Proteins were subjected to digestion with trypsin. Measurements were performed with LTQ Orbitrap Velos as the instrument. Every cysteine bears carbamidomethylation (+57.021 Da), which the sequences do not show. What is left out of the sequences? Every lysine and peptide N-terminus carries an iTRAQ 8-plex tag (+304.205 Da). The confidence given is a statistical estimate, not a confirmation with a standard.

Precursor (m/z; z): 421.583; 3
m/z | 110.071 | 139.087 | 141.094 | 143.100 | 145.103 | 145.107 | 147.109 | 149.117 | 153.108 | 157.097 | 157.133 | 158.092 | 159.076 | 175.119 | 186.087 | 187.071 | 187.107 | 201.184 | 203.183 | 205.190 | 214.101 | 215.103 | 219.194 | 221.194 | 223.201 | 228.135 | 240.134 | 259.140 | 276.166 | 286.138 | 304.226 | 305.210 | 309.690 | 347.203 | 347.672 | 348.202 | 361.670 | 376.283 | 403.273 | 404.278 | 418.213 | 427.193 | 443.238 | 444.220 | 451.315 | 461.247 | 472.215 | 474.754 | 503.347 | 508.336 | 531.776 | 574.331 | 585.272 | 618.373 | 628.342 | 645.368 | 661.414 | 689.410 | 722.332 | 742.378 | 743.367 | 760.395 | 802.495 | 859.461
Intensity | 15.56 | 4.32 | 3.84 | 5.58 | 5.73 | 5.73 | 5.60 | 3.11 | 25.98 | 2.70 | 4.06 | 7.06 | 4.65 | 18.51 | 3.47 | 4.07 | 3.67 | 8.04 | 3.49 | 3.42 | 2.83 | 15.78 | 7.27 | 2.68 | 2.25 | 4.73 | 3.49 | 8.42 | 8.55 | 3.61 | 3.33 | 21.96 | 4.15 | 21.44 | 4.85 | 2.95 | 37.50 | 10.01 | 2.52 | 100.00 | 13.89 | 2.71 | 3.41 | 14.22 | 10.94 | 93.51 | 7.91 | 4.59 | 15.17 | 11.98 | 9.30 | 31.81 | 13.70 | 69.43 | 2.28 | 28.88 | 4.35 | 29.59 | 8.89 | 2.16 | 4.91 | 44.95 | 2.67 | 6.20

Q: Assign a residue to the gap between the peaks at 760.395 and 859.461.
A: The observed gap, 99.066, agrees with the residue mass of valine (V), 99.068.

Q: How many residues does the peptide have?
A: Its length is 9 residues.

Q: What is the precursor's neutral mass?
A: A neutral mass of 1261.727 Da follows from (m/z − 1.00728) × 3.

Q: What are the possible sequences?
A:
* VVDALNATR (confident)

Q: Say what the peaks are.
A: 158.092 = y1-NH3, 159.076 = DA-CO internal, 175.119 = y1, 186.087 = NA internal, 187.071 = DA internal, 187.107 = VD-CO internal, 215.103 = VD internal, 228.135 = LN internal, 259.140 = y2-NH3, 276.166 = y2, 286.138 = VDA internal, 305.210 = whole tag, 347.203 = y3, 376.283 = a1, 404.278 = b1, 443.238 = y4-H2O, 444.220 = y4-NH3, 461.247 = y4, 503.347 = b2, 574.331 = y5, 618.373 = b3, 628.342 = y6-NH3, 645.368 = y6, 661.414 = a4, 689.410 = b4, 742.378 = y7-H2O, 743.367 = y7-NH3, 760.395 = y7, 802.495 = b5, 859.461 = y8

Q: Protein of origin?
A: Mitochondria-targeted chaperonin (CPN60_1, B7FQ72), residues 420 to 428.